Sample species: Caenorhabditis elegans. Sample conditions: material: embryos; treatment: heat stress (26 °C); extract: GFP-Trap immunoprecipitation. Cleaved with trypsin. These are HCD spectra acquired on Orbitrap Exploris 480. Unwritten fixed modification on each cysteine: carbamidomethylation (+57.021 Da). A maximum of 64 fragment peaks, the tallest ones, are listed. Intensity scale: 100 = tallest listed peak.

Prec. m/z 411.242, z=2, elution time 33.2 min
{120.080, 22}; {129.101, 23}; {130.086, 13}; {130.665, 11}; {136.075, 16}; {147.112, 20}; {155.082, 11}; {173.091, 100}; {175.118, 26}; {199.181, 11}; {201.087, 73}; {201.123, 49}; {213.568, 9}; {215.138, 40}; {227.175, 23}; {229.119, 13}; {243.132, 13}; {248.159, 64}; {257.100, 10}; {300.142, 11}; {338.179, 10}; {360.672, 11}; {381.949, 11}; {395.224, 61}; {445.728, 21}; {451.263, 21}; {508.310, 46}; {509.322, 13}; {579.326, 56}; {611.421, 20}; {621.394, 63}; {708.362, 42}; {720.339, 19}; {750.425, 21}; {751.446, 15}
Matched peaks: 173.091 (a2), 201.087 (b2), 248.159 (y2), 621.394 (y5), 395.224 (y3), 508.310 (y4), 215.138 (internal EI-28), 227.175 (internal IL), 129.101 (y1-18), 120.080 (immonium F), 147.112 (y1), 130.086 (y1-17), 243.132 (internal EI), 199.181 (internal IL-28)
Candidates, best first:
1. AEILFTK (99%)
Modifications: none
Elemental formula: C39H64N8O11
Monoisotopic mass: 820.4695 Da
Organism: Caenorhabditis elegans
Precursor neutral mass: 820.469 Da
Order not shown by the fragments: A1-E2